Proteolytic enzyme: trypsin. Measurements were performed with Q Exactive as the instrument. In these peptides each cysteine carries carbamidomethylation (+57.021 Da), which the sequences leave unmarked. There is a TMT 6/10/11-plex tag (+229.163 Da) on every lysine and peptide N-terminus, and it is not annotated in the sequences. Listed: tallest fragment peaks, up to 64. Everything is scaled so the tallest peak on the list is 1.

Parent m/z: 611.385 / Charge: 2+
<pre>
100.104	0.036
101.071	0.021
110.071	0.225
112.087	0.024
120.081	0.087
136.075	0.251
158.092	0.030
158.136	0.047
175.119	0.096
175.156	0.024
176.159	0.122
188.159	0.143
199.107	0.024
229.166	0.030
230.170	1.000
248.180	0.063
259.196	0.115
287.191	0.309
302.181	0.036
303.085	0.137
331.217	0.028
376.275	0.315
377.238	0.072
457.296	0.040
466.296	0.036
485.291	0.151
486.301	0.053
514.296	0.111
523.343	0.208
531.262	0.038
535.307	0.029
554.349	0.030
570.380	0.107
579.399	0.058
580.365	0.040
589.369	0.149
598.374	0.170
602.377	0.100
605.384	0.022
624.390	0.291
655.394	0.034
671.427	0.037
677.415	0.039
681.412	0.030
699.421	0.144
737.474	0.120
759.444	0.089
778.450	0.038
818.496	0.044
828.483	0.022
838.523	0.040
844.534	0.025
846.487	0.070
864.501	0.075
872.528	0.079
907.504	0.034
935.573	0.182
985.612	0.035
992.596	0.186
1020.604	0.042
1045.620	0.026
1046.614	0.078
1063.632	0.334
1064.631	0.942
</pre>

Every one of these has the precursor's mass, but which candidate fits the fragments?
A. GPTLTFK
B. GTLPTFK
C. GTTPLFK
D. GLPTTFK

Answer: A

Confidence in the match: 0.99
Fragment ions:
m/z 376.275: y1 +K
m/z 523.343: y2 +F
m/z 624.390: y3 +T
m/z 737.474: y4 +L
m/z 838.523: y5 +T
m/z 935.573: y6 +P
m/z 287.191: b1 +G
m/z 485.291: b3 +PT
m/z 598.374: b4 +L
m/z 699.421: b5 +T
m/z 846.487: b6 +F
m/z 580.365: b4-H2O
m/z 681.412: b5-H2O
m/z 828.483: b6-H2O
m/z 259.196: a1
m/z 457.296: a3
m/z 570.380: a4
m/z 671.427: a5
m/z 818.496: a6
m/z 602.377: parent-H2O²⁺
m/z 120.081: imm F
m/z 230.170: tag ion